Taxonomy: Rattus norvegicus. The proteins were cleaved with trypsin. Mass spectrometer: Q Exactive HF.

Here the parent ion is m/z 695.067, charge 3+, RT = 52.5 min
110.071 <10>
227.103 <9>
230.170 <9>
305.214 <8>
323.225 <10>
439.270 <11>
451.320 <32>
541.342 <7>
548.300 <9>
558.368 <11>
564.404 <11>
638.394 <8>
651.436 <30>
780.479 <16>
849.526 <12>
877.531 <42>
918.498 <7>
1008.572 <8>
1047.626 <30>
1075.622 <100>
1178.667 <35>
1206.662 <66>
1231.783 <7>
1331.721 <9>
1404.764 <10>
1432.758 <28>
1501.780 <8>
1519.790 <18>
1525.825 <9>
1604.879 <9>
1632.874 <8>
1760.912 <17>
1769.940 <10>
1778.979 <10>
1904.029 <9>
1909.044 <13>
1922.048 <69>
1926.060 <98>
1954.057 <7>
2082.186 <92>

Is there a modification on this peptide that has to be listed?
Yes, this peptide has a TMTpro tag on the N-terminus and a TMTpro tag on K13.

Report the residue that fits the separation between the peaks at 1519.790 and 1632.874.
The gap amounts to 113.084; the matching residue is leucine or isoleucine (L/I) at residue mass 113.084.

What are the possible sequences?
#1 (tmtpro)-PRPPPPEMPESLK(tmtpro) (confident)

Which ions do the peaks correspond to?
227.103 -> int PE, 305.214 -> whole tag, 439.270 -> y5++, 451.320 -> y1, 541.342 -> b2-NH3, 558.368 -> b2, 564.404 -> y2, 638.394 -> b3-NH3, 651.436 -> y3, 780.479 -> y4, 849.526 -> b5, 877.531 -> y5, 1008.572 -> y6, 1047.626 -> a7, 1075.622 -> b7, 1178.667 -> a8, 1206.662 -> b8, 1331.721 -> y9, 1404.764 -> a10, 1432.758 -> b10, 1501.780 -> b11-H2O, 1519.790 -> b11, 1525.825 -> y11, 1604.879 -> a12, 1632.874 -> b12

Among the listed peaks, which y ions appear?
y1, y2, y3, y4, y5, y6, y9 and y11.

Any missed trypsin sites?
None.